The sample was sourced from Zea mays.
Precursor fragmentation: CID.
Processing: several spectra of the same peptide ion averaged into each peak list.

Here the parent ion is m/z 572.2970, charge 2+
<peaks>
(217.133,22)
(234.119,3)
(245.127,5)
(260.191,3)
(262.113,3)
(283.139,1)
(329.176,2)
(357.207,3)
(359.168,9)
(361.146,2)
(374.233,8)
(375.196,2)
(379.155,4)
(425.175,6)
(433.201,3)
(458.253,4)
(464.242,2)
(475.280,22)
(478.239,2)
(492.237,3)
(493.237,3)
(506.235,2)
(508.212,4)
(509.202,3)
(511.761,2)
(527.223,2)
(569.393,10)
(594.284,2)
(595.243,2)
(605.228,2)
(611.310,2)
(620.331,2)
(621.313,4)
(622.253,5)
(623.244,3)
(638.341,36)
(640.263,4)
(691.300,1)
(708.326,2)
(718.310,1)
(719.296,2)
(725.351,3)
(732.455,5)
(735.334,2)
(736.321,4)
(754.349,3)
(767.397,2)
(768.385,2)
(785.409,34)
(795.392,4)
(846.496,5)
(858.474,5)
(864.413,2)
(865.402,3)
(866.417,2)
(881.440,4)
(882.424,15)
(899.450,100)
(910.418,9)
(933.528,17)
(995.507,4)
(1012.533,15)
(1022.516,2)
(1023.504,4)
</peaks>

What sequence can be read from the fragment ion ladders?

The 2+ precursor at m/z 572.2970 corresponds to a neutral mass of 1142.579 Da.

With water plus a proton (19.018) as the starting point, the y ladder from the C-terminus reads:
y2 260.191: +241.173 = a gap that may be K + L/I (this step gives no order)
y3 374.233: +114.042 = N
y4 475.280: +101.047 = T
y5 638.341: +163.061 = Y
y6 785.409: +147.068 = F
y7 899.450: +114.041 = N
y8 1012.533: +113.083 = L/I
Interval from the last y ion to the full peptide (MH+): 131.05 = M

The b series goes from the N-terminus, and its starting value is a proton (1.007):
b2 245.127: +244.120 = a gap that may be F + P, or L/I + M (this step gives no order)
b3 359.168: +114.041 = N
b4 506.235: +147.067 = F

Putting the steps together: MLNFYTN<gap 241.173>. This is not a full sequence. Read L as L or I.

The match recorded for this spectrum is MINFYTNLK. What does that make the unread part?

The gap of 241.173 is LK, calculated 241.179.
The peptide's calculated mass is 1142.579 Da.

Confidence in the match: 99%
Fragment assignments: a2 (217.133), NF-CO internal (234.119), b2 (245.127), y2 (260.191), NF internal (262.113), TNL internal (329.176), y3-NH3 (357.207), b3 (359.168), YTN-H2O internal (361.146), y3 (374.233), INF internal (375.196), YTN internal (379.155), NFY internal (425.175), y4-NH3 (458.253), y4 (475.280), a4 (478.239), YTNL internal (492.237), b4 (506.235), y5-H2O (620.331), y5-NH3 (621.313), y5 (638.341), y6-H2O (767.397), y6-NH3 (768.385), y6 (785.409), y7-H2O (881.440), y7-NH3 (882.424), y7 (899.450), y8-NH3 (995.507), y8 (1012.533)